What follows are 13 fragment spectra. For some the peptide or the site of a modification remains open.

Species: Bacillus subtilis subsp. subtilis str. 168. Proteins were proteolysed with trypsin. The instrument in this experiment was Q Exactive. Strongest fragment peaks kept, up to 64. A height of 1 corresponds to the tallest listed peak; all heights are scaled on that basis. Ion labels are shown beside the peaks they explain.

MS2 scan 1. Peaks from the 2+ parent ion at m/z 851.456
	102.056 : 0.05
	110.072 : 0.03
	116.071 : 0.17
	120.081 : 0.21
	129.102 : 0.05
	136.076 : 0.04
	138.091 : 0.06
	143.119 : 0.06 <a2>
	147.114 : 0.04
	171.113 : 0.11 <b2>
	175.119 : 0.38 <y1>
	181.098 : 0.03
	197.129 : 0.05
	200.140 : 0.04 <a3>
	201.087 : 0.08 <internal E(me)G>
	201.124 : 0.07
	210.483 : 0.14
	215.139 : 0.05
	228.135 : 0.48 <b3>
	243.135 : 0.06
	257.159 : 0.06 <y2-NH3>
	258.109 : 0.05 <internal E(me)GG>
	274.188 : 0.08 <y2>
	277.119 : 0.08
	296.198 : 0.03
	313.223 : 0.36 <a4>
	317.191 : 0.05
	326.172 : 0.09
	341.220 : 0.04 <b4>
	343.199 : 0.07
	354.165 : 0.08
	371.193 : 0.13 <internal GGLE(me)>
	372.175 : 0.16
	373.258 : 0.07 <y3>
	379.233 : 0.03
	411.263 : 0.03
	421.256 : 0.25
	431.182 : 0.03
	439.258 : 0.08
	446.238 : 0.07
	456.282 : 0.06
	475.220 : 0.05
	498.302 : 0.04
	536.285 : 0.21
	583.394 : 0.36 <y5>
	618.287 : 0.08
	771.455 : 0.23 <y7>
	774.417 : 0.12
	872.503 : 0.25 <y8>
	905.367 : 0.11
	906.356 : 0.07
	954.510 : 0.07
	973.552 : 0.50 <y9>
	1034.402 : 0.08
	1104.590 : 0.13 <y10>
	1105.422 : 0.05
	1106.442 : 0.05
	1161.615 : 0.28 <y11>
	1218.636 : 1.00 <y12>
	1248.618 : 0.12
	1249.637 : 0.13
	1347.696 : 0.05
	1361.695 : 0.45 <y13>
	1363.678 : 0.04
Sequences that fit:
  LGGLE(me)GGMTTGMPIVVR, 90%
Calculated mass: 1700.8953 Da

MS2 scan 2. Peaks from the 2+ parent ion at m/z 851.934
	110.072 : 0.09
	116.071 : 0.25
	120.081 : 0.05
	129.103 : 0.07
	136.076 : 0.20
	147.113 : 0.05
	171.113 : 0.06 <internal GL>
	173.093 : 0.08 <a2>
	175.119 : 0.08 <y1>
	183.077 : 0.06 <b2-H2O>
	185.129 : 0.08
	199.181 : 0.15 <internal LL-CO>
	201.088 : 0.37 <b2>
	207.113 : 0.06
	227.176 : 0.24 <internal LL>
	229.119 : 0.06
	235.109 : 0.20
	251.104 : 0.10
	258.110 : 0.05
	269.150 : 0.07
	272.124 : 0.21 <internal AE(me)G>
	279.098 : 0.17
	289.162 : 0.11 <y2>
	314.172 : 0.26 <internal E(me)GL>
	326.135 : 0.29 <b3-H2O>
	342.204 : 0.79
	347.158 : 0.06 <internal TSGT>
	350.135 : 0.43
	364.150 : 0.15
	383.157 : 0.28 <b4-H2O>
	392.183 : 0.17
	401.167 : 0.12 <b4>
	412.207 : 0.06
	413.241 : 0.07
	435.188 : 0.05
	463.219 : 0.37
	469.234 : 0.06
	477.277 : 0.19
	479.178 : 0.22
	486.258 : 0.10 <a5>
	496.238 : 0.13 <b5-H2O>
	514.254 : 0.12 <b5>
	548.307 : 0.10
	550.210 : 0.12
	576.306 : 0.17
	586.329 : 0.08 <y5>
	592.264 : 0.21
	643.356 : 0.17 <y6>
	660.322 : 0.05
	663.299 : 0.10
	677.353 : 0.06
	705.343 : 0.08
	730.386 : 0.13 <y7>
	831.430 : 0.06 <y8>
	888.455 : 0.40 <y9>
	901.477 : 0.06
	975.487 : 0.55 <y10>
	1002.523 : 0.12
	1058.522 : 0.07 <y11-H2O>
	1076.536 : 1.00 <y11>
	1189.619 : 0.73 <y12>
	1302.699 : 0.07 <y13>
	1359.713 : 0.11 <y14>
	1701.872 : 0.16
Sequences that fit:
  EAE(me)GLLTSGTSGPSINR, 90%
Calculated mass: 1701.8533 Da

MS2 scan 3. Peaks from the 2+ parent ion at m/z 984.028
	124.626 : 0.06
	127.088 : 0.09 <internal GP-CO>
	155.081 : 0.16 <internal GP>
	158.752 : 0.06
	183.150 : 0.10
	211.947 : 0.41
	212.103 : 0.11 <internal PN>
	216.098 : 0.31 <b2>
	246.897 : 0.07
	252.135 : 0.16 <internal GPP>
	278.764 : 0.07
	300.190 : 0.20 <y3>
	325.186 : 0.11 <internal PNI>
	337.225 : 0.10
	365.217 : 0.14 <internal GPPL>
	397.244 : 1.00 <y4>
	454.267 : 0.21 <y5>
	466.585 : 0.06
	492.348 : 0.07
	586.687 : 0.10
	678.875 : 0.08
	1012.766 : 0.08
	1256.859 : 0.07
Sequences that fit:
  TNVPNIYAIGDIIEGPPLA, 60%
  none of these, 40%

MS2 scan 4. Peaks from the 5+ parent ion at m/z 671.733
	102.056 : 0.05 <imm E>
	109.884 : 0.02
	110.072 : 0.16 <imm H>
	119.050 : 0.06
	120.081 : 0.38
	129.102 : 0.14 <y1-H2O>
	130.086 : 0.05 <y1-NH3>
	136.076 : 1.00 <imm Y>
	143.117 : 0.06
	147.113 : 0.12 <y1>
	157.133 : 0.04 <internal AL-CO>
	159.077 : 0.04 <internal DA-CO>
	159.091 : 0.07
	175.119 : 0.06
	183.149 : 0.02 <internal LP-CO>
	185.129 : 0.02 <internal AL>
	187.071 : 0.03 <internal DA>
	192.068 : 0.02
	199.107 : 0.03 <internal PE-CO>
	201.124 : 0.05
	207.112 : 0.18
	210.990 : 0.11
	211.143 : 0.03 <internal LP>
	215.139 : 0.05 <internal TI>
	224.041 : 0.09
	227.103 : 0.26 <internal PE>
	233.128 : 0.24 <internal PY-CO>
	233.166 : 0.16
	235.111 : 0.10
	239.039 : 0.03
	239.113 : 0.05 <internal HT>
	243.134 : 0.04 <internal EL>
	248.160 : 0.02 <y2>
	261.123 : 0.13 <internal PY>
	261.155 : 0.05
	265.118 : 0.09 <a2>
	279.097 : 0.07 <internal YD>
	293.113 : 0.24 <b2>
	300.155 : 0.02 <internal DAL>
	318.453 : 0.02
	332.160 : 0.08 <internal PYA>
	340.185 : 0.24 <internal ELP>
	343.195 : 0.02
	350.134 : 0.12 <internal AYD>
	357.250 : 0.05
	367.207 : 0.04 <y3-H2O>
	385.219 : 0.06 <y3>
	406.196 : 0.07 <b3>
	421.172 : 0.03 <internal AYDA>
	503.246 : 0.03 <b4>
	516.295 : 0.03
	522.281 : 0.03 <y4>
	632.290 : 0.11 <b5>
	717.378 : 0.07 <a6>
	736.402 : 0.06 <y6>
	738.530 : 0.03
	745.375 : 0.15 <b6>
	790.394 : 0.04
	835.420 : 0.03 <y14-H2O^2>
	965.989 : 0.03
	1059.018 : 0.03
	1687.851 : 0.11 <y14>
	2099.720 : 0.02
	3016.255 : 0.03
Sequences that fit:
  YELPELPYAYDALEPHIDKETMTIHHTK, 90%
Calculated mass: 3353.6278 Da

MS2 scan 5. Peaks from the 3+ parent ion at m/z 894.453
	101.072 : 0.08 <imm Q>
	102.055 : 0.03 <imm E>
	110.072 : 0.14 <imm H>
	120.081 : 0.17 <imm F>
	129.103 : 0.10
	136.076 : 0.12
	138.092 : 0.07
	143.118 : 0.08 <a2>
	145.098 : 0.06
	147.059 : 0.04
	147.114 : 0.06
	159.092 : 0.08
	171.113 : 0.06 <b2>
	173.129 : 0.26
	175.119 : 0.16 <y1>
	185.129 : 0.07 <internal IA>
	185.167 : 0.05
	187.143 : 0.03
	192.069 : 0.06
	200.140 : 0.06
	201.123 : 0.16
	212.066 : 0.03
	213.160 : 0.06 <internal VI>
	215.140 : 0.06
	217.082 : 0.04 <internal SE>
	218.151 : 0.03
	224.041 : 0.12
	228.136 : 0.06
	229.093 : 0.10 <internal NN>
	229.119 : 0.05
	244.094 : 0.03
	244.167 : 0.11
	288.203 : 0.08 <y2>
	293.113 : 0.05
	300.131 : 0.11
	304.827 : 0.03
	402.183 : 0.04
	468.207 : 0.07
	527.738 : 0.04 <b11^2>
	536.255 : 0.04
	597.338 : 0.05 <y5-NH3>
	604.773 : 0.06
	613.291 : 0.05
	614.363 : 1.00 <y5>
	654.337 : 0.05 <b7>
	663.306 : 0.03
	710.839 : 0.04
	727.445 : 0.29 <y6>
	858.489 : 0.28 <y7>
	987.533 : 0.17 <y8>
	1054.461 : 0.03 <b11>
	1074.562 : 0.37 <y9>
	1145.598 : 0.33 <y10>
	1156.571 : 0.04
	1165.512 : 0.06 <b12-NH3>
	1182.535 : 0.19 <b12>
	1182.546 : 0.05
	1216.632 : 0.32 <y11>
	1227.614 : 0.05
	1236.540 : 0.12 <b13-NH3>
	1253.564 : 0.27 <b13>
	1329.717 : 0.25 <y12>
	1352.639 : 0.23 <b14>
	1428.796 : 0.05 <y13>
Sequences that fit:
  GIAHAGFN(deam)GNNQAVIAASEMLPTQLR, 75%
  GIAHAGFNGN(deam)NQAVIAASEMLPTQLR, 10%
  GIAHAGFNGNN(deam)QAVIAASEMLPTQLR, 10%
Localization is not certain.

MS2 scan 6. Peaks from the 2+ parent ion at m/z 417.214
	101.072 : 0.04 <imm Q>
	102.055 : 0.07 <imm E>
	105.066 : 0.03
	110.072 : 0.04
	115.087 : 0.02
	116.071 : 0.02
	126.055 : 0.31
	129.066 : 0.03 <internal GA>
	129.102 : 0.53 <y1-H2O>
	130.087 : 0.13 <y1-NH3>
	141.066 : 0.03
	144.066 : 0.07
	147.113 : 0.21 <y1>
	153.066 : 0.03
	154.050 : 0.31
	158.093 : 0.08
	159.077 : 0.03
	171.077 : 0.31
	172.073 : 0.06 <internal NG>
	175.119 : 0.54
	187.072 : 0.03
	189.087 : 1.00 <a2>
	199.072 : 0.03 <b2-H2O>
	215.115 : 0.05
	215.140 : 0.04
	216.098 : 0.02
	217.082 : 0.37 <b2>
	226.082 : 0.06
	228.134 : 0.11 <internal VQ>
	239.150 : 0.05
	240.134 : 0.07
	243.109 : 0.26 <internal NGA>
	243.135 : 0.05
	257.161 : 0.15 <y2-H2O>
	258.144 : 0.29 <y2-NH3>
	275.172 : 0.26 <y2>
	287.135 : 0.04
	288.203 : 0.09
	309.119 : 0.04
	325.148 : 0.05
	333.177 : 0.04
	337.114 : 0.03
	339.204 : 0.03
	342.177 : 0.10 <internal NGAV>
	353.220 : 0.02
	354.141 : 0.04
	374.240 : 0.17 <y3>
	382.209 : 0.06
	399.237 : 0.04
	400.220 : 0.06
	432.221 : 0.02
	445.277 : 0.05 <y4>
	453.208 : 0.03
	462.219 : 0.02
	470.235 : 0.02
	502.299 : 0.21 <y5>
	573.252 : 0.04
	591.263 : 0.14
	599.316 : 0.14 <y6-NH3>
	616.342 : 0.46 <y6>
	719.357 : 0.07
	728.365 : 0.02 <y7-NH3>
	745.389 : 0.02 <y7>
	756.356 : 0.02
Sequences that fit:
  SENGAVQK selected as M+1, 99%
Calculated mass: 831.4086 Da

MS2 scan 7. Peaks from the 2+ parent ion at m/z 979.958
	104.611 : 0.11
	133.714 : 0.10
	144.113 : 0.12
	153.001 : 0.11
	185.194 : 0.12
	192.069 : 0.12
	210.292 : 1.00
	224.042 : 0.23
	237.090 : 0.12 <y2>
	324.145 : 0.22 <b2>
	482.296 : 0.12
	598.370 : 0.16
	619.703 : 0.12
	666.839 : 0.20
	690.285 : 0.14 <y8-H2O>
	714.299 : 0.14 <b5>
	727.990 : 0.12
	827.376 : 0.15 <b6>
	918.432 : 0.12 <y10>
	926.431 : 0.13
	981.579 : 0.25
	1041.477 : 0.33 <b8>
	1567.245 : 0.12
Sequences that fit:
  WHDQFIVDPIQGGAGTSM, 90%
Calculated mass: 1957.8992 Da

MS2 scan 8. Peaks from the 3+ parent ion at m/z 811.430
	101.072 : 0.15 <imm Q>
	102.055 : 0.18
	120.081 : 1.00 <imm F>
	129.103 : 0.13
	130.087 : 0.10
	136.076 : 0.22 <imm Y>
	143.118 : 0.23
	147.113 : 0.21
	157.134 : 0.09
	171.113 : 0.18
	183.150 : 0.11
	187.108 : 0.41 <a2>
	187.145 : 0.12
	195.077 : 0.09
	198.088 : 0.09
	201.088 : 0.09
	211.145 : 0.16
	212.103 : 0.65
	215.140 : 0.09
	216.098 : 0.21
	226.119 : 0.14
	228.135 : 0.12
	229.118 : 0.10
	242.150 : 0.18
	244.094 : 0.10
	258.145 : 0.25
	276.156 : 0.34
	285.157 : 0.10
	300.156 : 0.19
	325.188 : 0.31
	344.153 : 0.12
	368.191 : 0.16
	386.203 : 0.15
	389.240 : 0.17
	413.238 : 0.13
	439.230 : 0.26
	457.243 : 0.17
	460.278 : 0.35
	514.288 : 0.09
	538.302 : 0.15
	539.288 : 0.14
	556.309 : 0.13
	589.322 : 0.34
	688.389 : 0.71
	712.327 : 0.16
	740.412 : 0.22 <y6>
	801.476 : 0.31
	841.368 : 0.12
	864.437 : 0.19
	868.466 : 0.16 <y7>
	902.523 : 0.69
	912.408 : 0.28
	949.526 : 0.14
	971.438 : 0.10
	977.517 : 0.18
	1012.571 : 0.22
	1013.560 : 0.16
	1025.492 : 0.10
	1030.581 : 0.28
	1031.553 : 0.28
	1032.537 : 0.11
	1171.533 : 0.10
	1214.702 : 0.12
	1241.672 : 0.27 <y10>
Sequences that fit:
  DVPQLIW(diox)HGLPLYQAFLFSR, 35%
  none of these, 65%

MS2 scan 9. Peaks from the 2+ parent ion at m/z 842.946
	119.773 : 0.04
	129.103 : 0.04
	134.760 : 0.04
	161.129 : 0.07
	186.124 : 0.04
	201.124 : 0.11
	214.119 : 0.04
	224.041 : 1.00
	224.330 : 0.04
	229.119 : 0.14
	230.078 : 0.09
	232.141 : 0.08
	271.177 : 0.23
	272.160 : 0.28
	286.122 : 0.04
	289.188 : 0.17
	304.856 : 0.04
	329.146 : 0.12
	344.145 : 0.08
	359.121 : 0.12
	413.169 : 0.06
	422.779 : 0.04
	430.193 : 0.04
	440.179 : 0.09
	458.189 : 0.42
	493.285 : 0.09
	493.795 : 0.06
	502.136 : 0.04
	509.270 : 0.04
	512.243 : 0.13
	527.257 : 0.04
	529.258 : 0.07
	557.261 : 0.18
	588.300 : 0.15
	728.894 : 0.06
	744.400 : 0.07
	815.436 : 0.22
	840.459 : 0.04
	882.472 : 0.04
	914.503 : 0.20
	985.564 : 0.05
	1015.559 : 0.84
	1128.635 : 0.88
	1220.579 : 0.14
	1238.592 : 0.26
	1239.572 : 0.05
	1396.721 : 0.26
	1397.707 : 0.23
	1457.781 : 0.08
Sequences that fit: not identified

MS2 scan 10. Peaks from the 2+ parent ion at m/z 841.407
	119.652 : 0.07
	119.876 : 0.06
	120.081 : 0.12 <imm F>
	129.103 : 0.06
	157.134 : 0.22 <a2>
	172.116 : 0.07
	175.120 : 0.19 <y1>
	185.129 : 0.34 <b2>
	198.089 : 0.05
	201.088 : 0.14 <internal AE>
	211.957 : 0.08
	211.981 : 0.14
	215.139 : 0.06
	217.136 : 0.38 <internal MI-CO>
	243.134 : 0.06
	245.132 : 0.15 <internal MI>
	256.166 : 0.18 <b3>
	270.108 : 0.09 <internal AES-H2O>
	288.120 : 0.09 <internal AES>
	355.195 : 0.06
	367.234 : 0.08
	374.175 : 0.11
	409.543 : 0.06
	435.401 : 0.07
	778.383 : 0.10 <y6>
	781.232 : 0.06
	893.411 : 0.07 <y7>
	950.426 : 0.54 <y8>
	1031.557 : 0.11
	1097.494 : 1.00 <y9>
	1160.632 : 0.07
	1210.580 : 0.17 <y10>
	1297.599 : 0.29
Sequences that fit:
  ALAESIFGDE(me)ESMIR, 40%
  ALAESIFGDEE(me)SMIR, 40%
  none of these, 20%
Localization is not certain.

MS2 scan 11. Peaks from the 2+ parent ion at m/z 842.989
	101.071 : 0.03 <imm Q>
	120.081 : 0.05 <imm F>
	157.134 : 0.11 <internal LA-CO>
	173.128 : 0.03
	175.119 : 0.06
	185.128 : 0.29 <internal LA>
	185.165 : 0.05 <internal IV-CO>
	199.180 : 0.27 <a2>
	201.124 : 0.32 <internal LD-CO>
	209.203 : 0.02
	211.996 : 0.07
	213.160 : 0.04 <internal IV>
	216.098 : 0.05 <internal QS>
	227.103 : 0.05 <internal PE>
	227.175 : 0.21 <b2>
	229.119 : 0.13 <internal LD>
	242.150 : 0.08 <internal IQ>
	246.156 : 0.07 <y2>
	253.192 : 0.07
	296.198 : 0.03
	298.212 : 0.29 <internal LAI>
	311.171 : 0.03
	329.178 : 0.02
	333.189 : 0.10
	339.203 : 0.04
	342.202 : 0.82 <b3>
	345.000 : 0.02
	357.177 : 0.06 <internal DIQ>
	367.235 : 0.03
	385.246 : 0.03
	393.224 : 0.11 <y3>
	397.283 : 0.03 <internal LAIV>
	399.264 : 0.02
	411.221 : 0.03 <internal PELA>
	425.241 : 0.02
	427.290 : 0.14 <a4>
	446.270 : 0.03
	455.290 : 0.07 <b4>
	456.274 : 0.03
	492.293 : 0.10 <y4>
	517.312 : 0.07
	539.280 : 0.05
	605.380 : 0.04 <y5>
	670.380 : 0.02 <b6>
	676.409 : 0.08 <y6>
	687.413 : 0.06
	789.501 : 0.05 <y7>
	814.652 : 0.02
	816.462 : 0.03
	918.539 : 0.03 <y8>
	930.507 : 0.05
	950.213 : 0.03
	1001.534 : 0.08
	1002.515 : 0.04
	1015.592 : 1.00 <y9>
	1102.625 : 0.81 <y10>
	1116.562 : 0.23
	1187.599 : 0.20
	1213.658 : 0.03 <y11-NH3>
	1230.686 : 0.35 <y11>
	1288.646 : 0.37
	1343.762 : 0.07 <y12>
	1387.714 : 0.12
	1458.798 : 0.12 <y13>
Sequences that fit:
  LLDIQSPELAIVFGR(me), 55%
  none of these, 45%

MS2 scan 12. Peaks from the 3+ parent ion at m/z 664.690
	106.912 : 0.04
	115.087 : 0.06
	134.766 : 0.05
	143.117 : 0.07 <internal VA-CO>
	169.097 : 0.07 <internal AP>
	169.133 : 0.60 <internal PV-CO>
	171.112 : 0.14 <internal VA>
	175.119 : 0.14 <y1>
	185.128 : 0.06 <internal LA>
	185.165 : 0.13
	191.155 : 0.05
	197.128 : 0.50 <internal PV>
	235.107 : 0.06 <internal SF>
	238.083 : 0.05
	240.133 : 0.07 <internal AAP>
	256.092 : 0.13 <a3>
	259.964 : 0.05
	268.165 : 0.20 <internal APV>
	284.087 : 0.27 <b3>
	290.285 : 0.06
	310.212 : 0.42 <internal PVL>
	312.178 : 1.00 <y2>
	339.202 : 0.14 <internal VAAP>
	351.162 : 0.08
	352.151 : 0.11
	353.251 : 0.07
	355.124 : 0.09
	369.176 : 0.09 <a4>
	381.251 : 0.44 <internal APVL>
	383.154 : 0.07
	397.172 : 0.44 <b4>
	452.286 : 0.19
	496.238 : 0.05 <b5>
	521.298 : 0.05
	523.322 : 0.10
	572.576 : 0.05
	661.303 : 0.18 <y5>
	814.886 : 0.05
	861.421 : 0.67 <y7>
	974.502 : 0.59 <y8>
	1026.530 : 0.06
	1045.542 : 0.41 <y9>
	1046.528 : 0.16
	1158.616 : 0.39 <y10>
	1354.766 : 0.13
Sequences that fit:
  D(-h2o)GEIVAAPVLALSLSFDHR, 70%
  DGE(-h2o)IVAAPVLALSLSFDHR, 15%
Localization is not certain.

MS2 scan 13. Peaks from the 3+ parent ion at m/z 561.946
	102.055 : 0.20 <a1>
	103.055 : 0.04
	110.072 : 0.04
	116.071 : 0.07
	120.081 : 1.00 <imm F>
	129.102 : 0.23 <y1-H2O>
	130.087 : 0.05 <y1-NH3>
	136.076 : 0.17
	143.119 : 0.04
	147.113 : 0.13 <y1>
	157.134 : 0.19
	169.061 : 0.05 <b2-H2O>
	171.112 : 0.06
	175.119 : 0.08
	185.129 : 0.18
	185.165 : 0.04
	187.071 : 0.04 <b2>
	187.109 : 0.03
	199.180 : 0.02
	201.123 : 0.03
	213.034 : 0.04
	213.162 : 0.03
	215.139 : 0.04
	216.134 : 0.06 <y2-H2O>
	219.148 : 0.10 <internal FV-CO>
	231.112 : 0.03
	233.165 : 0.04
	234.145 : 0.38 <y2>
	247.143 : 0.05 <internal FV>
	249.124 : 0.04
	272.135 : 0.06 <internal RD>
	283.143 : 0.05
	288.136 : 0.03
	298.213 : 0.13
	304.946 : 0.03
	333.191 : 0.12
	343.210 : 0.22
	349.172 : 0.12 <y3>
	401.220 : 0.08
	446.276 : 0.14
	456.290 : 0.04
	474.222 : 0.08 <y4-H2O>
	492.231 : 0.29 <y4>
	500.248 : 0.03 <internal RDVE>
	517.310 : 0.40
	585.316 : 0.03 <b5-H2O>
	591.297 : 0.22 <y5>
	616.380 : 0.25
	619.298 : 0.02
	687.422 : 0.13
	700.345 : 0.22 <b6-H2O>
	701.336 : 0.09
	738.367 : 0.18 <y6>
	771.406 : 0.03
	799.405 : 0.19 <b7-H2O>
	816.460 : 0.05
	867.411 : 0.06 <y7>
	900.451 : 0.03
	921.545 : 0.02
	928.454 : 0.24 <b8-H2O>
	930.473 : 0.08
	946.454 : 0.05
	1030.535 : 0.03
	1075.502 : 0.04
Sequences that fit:
  EGFIRDVEFVE(me)DSK, 90%
Calculated mass: 1682.8152 Da